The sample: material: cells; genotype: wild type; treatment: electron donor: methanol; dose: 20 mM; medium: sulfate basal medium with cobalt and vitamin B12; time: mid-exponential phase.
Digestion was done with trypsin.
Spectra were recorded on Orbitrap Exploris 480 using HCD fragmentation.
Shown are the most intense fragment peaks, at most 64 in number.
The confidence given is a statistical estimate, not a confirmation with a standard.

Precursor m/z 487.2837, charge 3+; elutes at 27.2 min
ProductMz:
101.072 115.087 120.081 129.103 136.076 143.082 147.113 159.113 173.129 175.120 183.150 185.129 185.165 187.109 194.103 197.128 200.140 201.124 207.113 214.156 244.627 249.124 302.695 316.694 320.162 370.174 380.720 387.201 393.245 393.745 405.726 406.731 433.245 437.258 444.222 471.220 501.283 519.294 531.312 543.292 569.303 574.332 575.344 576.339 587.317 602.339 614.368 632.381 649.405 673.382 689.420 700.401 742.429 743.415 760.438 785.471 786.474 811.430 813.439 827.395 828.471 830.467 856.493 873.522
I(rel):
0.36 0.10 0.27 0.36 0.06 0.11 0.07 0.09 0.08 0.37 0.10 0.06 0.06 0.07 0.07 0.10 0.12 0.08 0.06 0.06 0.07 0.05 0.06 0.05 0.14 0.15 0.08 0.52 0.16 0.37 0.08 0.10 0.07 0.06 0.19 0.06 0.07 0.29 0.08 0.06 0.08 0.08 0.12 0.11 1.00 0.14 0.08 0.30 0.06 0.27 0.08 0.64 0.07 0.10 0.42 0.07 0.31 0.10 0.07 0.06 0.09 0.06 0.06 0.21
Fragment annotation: y1 +R = 175.12, y3 +PD = 387.20, y3 2+ = 194.10, y4 2+ +T = 244.63, y5 +V = 587.32, y6 +I = 700.40, y7 +Q = 828.47, b2 +AK = 200.14, b5 +TFA = 519.29, b6 +L = 632.38, b6 2+ = 316.69, b7 +Q = 760.44, b7 2+ = 380.72, b8 +I = 873.52, b8 2+ = 437.26, y3-NH3 = 370.17, y4-NH3 = 471.22, y5-H2O = 569.30, y7-NH3 = 811.43, y7-H2O 2+ = 405.73, b5-H2O = 501.28, b6-H2O = 614.37, b7-H2O = 742.43, b7-NH3 = 743.42, b8-NH3 = 856.49, int(VT-CO) = 173.13, int(AL) = 185.13, int(VT) = 201.12, int(TF) = 249.12, int(TFA) = 320.16, int(TFAL) = 433.25, imm. Q = 101.07, imm. F = 120.08
Likeliest peptide: AKTFALQIVTPDR, probability 0.98
PTMs: none
Precursor error: +6.7 ppm
Bond coverage: 8 of 12
Protein match: ATP synthase epsilon chain (atpC, A0A4P6HP31)
Residues: 2-14
Precursor neutral mass: 1458.829 Da